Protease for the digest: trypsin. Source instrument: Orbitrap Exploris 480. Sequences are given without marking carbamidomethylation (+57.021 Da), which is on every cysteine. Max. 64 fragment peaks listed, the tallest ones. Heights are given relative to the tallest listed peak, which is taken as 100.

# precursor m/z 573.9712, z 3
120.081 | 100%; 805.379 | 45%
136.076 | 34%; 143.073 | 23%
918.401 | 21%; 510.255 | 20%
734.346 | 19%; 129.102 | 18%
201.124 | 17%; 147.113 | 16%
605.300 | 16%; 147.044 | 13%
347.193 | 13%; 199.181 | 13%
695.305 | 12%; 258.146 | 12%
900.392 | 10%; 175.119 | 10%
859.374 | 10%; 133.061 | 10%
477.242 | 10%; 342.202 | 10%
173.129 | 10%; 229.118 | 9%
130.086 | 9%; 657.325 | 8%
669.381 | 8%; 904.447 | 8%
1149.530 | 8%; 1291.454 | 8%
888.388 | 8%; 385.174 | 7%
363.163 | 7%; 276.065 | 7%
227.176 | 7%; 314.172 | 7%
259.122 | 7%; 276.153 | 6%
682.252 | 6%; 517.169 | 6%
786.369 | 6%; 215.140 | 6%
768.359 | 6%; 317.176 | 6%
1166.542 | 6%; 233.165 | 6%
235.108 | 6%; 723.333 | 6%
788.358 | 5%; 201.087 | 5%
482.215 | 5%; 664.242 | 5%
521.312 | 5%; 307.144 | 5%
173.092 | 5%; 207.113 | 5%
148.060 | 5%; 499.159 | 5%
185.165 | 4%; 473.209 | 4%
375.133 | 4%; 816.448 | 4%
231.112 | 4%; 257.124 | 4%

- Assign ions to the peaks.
  y1 +R at 175.119 | y4 +NST at 477.242 | y5 +Q at 605.300 | y6 +E at 734.346 | y7 +A at 805.379 | y8 +V at 904.447 | y10 +DF at 1166.542 | b2 +LL at 227.176 | b3 +D at 342.202 | b6 +LVD at 669.381 | b7 +F at 816.448 | y7-NH3 at 788.358 | a2 at 199.181 | immonium F at 120.081

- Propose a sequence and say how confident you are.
  1) LLDLVDFVAEQNSTR, 0.99

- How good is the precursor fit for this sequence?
  Using the theoretical m/z of 573.9686, one obtains an error of +4.6 ppm.